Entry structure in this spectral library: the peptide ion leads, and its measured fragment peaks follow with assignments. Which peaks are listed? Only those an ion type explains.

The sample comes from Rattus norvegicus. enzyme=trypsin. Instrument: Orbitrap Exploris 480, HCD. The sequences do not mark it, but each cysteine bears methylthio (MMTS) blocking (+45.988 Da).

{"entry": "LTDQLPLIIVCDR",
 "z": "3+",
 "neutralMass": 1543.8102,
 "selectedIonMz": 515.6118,
 "mz_values": [974.522, 894.537, 781.444, 764.381, 763.439, 668.361, 651.295, 571.307, 553.301, 543.316, 538.211, 458.225, 439.142, 422.116, 345.141, 244.093, 227.177, 215.139, 213.160, 211.144, 199.181, 187.145, 185.165, 183.150, 175.119],
 "intensity_values": [1896, 774, 3271, 4026, 832, 2151, 9468, 3123, 1045, 646, 10000, 2659, 4976, 865, 1003, 1003, 927, 1011, 724, 1125, 1064, 981, 1597, 966, 3420],
 "annotation": ["y(8)", "b(8)", "b(7)", "y(6)", "b(7)-H2O", "b(6)", "y(5)", "b(5)", "b(5)-H2O", "a(5)", "y(4)", "b(4)", "y(3)", "y(3)-NH3", "internal TDQ", "internal DQ", "internal LI", "b(2)", "internal IV", "internal LP", "internal LI-CO", "a(2)", "internal IV-CO", "internal LP-CO", "y(1)"]}
Match confidence: 0.99